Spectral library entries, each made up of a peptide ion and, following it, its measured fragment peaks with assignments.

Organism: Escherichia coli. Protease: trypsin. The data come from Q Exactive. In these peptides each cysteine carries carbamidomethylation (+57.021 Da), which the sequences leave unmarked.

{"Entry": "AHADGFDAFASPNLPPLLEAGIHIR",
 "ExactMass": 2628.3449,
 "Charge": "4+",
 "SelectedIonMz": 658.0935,
 "peakList": {"102.0554": [5, "imm E"], "103.0546": 5, "110.0716": [27, "imm H"], "116.0709": 5, "120.0810": [100, "imm F"], "129.1024": 10, "130.0865": 9, "131.0819": [4, "int AS-CO"], "136.0758": 11, "143.1181": [7, "int GI-CO"], "147.1129": 8, "157.1334": 4, "159.0765": [6, "int AS"], "159.0919": 5, "167.0817": [4, "int SP-H2O"], "171.1129": [4, "int GI"], "173.0921": 4, "175.0902": 8, "175.1191": [18, "y1"], "183.1494": [8, "int LP-CO"], "184.1082": [6, "int PN-CO"], "185.0922": [3, "int SP"], "192.0769": 6, "199.1805": [12, "int LL-CO"], "209.1034": [18, "b2"], "211.1442": [9, "int LP"], "212.1031": [37, "int PN"], "215.1392": 3, "218.1501": 4, "227.1755": [5, "int LL"], "229.1186": 3, "235.1193": 4, "288.2029": [4, "y2"], "297.1919": 3, "299.1356": [3, "int SPN"], "300.1548": 5, "308.1971": [9, "int LPP"], "325.1870": [11, "int PNL"], "346.1513": 7, "384.3908": 3, "411.2002": 5, "422.2397": [3, "int PNLP"], "425.2613": [6, "y3"], "466.6989": [6, "b9 2+"], "513.9702": [6, "y14 3+"], "514.3060": [10, "y14 3+ isotope"], "560.3397": 4, "595.3682": [11, "y5"], "608.3644": [43, "y11 2+"], "666.4050": [7, "y6"], "696.2751": [4, "b7-H2O"], "714.2832": [12, "b7"], "770.4536": [3, "y14 2+"], "785.3220": [29, "b8"], "795.4470": [11, "y7"], "814.4707": 3, "908.5303": [12, "y8"], "932.3889": [9, "b9"], "1003.4250": [5, "b10"], "1017.0094": 3, "1118.6672": [11, "y10"], "1215.7219": [31, "y11"], "1301.5641": [3, "b13"], "1557.7422": 3}}
Probability: 99%

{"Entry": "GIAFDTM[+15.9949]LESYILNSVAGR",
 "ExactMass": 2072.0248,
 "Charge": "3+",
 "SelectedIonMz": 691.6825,
 "peakList": {"101.8863": 12, "103.3878": 12, "106.5055": 13, "107.1693": 13, "108.1509": 13, "111.5726": 15, "120.0810": [53, "imm F"], "126.1008": 12, "133.0512": 13, "133.6406": 16, "136.0758": [100, "imm Y"], "136.6655": 12, "138.7035": 11, "143.1180": [95, "a2"], "147.1172": 11, "148.1170": 12, "167.9386": 12, "171.1129": [74, "b2"], "173.8871": 11, "175.1187": [30, "y1"], "180.6890": 13, "191.1176": 21, "202.0826": [15, "int NS"], "218.0925": 13, "232.1405": [35, "y2"], "235.0953": 12, "242.1496": [31, "b3"], "250.2377": 14, "252.4890": 15, "286.1508": [17, "y3-NH3"], "303.1778": [35, "y3"], "306.7126": 15, "383.8648": 12, "402.2460": [34, "y4"], "449.5793": 12, "489.2777": [48, "y5"], "530.8296": 13, "536.0461": 13, "586.2955": [14, "y6-NH3"], "603.3205": [97, "y6"], "610.8099": 13, "636.8537": 13, "672.1465": 13, "678.8560": 16, "713.2707": 16, "716.4061": [73, "y7"], "749.0527": 16, "753.1812": 13, "829.4911": [21, "y8"], "842.7504": 16, "933.0721": 14, "938.2880": 15, "1079.5800": [25, "y10"], "1208.6245": [16, "y11"], "1472.1350": 17, "1779.0762": 15, "1869.0530": 15, "1886.6588": 15}}
Probability: 99%

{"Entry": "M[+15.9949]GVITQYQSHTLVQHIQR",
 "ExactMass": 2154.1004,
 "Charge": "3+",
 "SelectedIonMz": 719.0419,
 "peakList": {"129.1021": 21, "136.0757": [10, "imm Y"], "148.0807": 7, "148.0918": 9, "148.0981": 11, "148.1039": 17, "148.1094": 16, "148.1228": 29, "148.1284": 18, "148.1345": 18, "148.1403": 9, "175.1189": [18, "y1"], "185.1648": 7, "205.0642": [49, "b2"], "212.1028": [15, "int TQ-H2O"], "212.1393": 16, "230.1134": [19, "int TQ"], "240.1343": [34, "b3-CH4SO"], "276.1375": [33, "a3"], "303.1775": [11, "y2"], "304.1323": [100, "b3"], "304.1447": 7, "416.2627": [9, "y3"], "553.3214": [25, "y4"], "557.8193": 7, "604.3498": 8, "610.3409": 7, "665.8592": 8, "673.2473": 9, "681.3790": [22, "y5"], "681.7036": 7, "693.1221": 7, "697.7113": [11, "prec-CH4SO 3+"], "703.7399": 13, "703.8344": 8, "703.8765": 8, "713.3669": [9, "prec-NH3 3+"], "746.3971": [12, "y12-H2O 2+"], "748.9968": 9, "755.3992": [30, "y12 2+"], "764.3942": 12, "770.1805": 7, "780.4478": [22, "y6"], "802.4133": 8, "811.4213": 14, "819.4309": [17, "y13 2+"], "860.9502": [11, "y14-H2O 2+"], "861.4521": [14, "y14-H2O 2+ isotope"], "869.9528": [66, "y14 2+"], "893.5301": [32, "y7"], "917.9875": [24, "y15-NH3 2+"], "926.4958": [69, "y15 2+"], "976.0309": [8, "y16 2+"], "977.8052": 8, "977.9832": 7, "994.5822": [30, "y8"], "1004.5445": [10, "y17 2+"], "1008.4779": 7, "1010.0352": 15, "1131.6378": [17, "y9"], "1218.6649": [30, "y10"], "1316.2788": 7, "1346.7332": [7, "y11"], "1509.8066": 8}}
Probability: 99%